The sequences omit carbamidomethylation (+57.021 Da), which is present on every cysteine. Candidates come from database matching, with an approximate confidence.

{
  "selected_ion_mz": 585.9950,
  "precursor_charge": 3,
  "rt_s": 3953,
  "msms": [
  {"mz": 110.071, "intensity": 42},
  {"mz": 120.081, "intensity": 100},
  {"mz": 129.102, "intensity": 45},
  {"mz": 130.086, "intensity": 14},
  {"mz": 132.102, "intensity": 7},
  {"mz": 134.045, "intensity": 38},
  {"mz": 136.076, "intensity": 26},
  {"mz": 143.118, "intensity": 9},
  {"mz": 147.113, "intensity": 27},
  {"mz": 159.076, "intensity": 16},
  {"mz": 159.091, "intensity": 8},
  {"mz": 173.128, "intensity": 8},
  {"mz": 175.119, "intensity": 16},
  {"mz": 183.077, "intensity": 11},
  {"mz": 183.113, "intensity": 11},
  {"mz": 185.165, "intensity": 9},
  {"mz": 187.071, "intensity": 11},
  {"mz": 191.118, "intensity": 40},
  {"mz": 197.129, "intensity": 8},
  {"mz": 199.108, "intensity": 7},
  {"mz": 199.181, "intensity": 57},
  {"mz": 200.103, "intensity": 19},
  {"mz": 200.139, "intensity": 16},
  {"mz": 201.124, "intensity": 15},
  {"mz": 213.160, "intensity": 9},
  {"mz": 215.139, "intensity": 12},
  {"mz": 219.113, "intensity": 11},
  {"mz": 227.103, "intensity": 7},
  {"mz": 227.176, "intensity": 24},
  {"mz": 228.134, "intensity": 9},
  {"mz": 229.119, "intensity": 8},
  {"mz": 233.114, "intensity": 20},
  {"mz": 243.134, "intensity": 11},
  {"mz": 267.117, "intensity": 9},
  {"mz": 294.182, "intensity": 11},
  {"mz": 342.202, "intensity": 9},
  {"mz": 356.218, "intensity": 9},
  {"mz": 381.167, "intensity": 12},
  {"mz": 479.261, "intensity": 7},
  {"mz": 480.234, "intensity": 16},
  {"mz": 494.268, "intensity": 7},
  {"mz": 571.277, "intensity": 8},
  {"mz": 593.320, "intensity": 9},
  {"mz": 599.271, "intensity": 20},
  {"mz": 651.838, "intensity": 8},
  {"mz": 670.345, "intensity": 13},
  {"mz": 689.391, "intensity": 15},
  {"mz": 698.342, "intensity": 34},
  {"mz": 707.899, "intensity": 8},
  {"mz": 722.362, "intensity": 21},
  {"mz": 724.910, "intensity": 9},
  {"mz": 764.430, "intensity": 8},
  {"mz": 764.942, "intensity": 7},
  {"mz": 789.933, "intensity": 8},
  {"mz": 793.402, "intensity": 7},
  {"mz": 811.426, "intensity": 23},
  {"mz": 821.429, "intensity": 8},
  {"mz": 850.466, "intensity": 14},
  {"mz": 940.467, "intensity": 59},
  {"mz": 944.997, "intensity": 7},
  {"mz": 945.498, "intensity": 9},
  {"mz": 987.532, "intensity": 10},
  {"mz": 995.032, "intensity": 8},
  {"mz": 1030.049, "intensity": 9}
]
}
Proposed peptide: IIN[Deamidated]LNSIHGLVASEFK
Certainty: uncertain, 45%
Other candidates: IINLN[Deamidated]SIHGLVASEFK, outside chance, 20%; other, outside chance, 35%
Precursor neutral mass: 1754.963 Da
Ion assignments, assuming the first:
110.071  H immonium
120.081  F immonium
129.102  y1-H2O
130.086  y1-NH3
147.113  y1
199.181  a2
227.176  b2
294.182  y2
342.202  b3
494.268  y9^2
850.466  y8
987.532  y9

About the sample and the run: The protein sample was treated with trypsin for digestion. Measured on Orbitrap Exploris 480 (HCD).